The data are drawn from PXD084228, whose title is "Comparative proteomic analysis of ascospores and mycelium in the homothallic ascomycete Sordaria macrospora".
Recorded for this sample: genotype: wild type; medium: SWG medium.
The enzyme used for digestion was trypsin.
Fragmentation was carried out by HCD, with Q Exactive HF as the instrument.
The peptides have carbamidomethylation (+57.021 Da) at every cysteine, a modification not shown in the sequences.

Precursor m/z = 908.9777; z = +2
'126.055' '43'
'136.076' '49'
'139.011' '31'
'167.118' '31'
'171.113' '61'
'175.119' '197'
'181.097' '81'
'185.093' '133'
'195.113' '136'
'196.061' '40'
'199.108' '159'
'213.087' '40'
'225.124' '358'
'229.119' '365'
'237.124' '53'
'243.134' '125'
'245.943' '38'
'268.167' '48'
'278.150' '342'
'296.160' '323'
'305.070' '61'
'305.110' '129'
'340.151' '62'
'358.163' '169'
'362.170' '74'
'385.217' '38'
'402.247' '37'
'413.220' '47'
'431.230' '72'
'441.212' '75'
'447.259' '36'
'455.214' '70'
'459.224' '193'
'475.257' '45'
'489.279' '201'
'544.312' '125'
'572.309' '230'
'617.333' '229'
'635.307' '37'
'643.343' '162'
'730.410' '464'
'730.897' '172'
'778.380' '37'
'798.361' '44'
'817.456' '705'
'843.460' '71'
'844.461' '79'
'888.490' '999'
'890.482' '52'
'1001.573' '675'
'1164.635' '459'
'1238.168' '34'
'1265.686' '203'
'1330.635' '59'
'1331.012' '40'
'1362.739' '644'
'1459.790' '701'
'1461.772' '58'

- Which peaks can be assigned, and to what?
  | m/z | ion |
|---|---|
| 175.119 | y1 +R |
| 402.247 | y3 +NI |
| 489.279 | y4 +S |
| 617.333 | y5 +Q |
| 817.456 | y7 +SL |
| 888.490 | y8 +A |
| 1001.573 | y9 +L |
| 1164.635 | y10 +Y |
| 1265.686 | y11 +T |
| 1362.739 | y12 +P |
| 1459.790 | y13 +P |
| 844.461 | y15(2+) +LD |
| 243.134 | b2 +(+42.01)-SL |
| 358.163 | b3 +D |
| 455.214 | b4 +P |
| 385.217 | y3-NH3 |
| 225.124 | b2-H2O |
| 340.151 | b3-H2O |
| 635.307 | b6-H2O |
| 798.361 | b7-H2O |
| 167.118 | int PP-CO |
| 171.113 | int PT-CO |
| 181.097 | int PT-H2O |
| 185.093 | int DP-CO |
| 195.113 | int PP |
| 199.108 | int PT |
| 213.087 | int DP |
| 229.119 | int LD |
| 278.150 | int PPT-H2O |
| 296.160 | int PPT |
| 362.170 | int PTY |
| 459.224 | int PPTY |
| 475.257 | int PTYL |
| 572.309 | int PPTYL |
| 643.343 | int PPTYLA |
| 136.076 | imm Y |

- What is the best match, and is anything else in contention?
  - (+42.01)-SLDPPTYLASLQSNIR | 99%

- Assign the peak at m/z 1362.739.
  The annotation at m/z 1362.739 is y12, which stands for the last 12 residues (PTYLASLQSNIR), charge 1+.